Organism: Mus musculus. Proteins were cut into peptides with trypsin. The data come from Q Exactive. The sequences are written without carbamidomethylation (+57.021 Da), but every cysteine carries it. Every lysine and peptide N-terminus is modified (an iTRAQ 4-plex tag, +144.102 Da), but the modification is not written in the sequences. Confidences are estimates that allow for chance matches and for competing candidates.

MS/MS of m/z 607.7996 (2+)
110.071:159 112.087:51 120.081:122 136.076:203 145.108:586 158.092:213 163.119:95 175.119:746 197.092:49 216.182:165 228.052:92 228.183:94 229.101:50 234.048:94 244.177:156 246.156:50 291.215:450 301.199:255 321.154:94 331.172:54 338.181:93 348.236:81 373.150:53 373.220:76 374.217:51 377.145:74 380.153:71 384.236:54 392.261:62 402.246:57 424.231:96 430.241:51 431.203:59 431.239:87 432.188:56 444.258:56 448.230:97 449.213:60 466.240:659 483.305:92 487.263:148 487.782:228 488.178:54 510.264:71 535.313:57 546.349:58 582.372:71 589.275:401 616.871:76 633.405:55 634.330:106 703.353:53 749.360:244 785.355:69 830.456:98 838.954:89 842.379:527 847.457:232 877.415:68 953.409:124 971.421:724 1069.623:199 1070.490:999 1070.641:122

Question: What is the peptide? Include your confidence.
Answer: VEGGFDQYR (99%)

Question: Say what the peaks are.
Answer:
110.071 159 unassigned
112.087 51 R-NH3 immonium
120.081 122 F immonium
136.076 203 Y immonium
145.108 586 cleaved tag
158.092 213 y1-NH3
163.119 95 unassigned
175.119 746 y1
197.092 49 unassigned
216.182 165 a1
228.052 92 unassigned
228.183 94 unassigned
229.101 50 unassigned
234.048 94 unassigned
244.177 156 b1
246.156 50 unassigned
291.215 450 unassigned
301.199 255 unassigned
321.154 94 y2-NH3
331.172 54 unassigned
338.181 93 y2
348.236 81 unassigned
373.150 53 unassigned
373.220 76 b2
374.217 51 unassigned
377.145 74 internal-GGFD
380.153 71 unassigned
384.236 54 unassigned
392.261 62 unassigned
402.246 57 a3
424.231 96 unassigned
430.241 51 b3
431.203 59 unassigned
431.239 87 unassigned
432.188 56 unassigned
444.258 56 unassigned
448.230 97 y3-H2O
449.213 60 y3-NH3
466.240 659 y3
483.305 92 unassigned
487.263 148 b4
487.782 228 unassigned
488.178 54 unassigned
510.264 71 unassigned
535.313 57 unassigned
546.349 58 unassigned
582.372 71 unassigned
589.275 401 unassigned
616.871 76 unassigned
633.405 55 unassigned
634.330 106 b5
703.353 53 unassigned
749.360 244 b6
785.355 69 y6
830.456 98 unassigned
838.954 89 unassigned
842.379 527 y7
847.457 232 unassigned
877.415 68 b7
953.409 124 y8-H2O
971.421 724 y8
1069.623 199 unassigned
1070.490 999 unassigned
1070.641 122 unassigned

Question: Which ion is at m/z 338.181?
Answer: The m/z 338.181 peak is y2, meaning the last 2 residues (YR), charge 1+.

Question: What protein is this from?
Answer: ATP-binding cassette sub-family F member 3 (Abcf3, Q8K268), residues 688 to 696.

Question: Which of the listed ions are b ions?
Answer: b1, b2, b3, b4, b5, b6 and b7.

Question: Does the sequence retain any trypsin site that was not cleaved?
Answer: Missed cleavages: none.